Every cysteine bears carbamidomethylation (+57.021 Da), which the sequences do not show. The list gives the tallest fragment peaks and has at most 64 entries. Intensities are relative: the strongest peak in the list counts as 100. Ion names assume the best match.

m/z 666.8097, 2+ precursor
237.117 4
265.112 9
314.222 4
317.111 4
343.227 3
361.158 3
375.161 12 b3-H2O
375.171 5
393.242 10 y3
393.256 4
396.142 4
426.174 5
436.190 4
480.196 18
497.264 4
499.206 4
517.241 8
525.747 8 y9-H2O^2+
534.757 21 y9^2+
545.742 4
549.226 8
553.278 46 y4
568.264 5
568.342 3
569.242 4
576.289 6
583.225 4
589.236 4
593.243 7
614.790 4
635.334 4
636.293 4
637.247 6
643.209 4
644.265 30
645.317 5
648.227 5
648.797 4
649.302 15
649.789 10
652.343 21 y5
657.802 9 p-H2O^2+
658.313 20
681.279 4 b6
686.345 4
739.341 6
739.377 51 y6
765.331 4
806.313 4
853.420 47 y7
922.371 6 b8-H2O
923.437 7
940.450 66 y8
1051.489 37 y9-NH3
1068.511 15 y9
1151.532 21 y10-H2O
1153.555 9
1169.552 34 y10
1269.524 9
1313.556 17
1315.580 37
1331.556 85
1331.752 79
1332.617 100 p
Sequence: YTQSNSVCFVK
Confidence in the match: 0.99
PTMs: only the fixed ones
Formula: C58H89N15O19S
Mass error: -9.9 ppm
Matched intensity: 51%
Backbone bonds with an ion: 8 of 10
Neutral mass: 1331.605 Da
Order not fixed by the main ion series: F9-K11

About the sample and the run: Digest: trypsin.